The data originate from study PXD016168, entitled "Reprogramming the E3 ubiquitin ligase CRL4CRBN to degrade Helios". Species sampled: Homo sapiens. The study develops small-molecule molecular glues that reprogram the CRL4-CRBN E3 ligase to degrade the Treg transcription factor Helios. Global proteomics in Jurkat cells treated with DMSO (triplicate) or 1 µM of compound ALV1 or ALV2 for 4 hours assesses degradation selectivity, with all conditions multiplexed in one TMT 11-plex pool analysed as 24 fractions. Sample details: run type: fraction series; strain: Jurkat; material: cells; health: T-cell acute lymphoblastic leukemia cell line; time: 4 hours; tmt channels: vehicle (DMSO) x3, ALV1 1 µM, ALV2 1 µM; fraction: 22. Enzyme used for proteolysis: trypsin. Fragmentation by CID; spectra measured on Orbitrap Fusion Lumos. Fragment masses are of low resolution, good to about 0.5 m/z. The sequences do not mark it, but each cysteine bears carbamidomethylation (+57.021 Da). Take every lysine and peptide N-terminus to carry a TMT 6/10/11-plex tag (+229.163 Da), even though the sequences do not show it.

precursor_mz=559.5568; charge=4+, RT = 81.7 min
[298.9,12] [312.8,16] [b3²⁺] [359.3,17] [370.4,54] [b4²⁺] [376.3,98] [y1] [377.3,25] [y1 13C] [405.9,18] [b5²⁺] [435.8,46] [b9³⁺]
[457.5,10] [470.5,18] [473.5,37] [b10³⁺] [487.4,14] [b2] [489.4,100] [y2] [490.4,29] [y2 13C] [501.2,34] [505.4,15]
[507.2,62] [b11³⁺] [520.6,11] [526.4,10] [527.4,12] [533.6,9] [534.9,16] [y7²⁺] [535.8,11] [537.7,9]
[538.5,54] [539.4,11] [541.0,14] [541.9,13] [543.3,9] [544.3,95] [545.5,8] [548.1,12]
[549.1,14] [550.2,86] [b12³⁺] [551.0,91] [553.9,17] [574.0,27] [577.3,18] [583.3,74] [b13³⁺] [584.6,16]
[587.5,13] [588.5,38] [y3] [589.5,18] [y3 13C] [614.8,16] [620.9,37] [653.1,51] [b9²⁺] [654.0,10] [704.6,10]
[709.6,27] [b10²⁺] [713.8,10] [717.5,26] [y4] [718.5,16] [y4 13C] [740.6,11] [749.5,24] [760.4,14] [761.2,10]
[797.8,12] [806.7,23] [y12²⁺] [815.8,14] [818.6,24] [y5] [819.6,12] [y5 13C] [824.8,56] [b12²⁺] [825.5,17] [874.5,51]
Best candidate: EQHDAEVEHLTEVLK, secure
Molecular formula: C92[13C]8H161N23[15N]2O32
Matched intensity: 54%
Backbone bonds with an ion: 11 of 14
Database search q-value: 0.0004
Source protein: Coiled-coil domain-containing protein 138 (CCDC138, Q96M89)
Organism: Homo sapiens
Measured neutral mass: 2234.198 Da